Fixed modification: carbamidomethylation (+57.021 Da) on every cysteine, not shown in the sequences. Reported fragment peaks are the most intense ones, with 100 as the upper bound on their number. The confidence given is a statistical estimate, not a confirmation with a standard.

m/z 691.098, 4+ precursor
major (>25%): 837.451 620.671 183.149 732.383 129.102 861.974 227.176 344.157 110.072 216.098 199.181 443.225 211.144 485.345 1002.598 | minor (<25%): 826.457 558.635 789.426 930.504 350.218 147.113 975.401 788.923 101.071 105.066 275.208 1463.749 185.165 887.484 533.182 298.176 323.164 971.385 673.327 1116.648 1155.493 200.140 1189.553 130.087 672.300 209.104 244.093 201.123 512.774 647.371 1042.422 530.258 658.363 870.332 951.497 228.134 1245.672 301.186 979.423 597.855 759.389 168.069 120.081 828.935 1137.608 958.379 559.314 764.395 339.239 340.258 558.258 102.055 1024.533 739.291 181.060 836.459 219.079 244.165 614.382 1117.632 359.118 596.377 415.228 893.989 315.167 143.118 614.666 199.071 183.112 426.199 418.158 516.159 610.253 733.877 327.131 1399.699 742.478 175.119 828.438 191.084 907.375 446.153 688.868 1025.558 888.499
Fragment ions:
m/z 101.071: immonium Q
m/z 102.055: immonium E
m/z 129.102: y1-H2O
m/z 130.087: y1-NH3
m/z 147.113: y1
m/z 199.071: b2-NH3
m/z 216.098: b2
m/z 275.208: y2
m/z 298.176: int(PIS)
m/z 315.167: int(QVS)
m/z 327.131: b3-NH3
m/z 339.239: int(PLK)
m/z 344.157: b3
m/z 359.118: int(NED)
m/z 415.228: a4
m/z 418.158: int(SSNE)
m/z 426.199: b4-NH3
m/z 443.225: b4
m/z 446.153: int(SNED)
m/z 485.345: y4
m/z 530.258: b5
m/z 558.258: int(PISME)
m/z 558.635: y14+++
m/z 596.377: y5-H2O
m/z 614.382: y5
m/z 672.300: int(PISMEN)
m/z 688.868: y11++
m/z 732.383: y12++
m/z 742.478: y6
m/z 788.923: y13++
m/z 789.426: y13++ M+1
m/z 828.438: y14-H2O++
m/z 828.935: y14-NH3++
m/z 837.451: y14++
m/z 893.989: y15++
m/z 951.497: y16++
m/z 958.379: b9-NH3
m/z 975.401: b9
m/z 1002.598: y8
m/z 1116.648: y9
m/z 1245.672: y10
m/z 1463.749: y12
Best candidate: SQQVSSNEDLPISMENPYKEPLKK
Posterior probability: 0.99
Modified residues: none; Elemental formula: C119H193N31O42S; Explained intensity: 47%; From protein: Small ribosomal subunit protein bS18m (MRPS18C, Q9Y3D5); Protein positions: 41-64; Precursor neutral mass: 2760.363 Da

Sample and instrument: Sample from Homo sapiens. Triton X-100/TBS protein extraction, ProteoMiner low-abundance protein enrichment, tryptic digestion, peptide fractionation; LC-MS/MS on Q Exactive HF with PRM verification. Fragmented by HCD.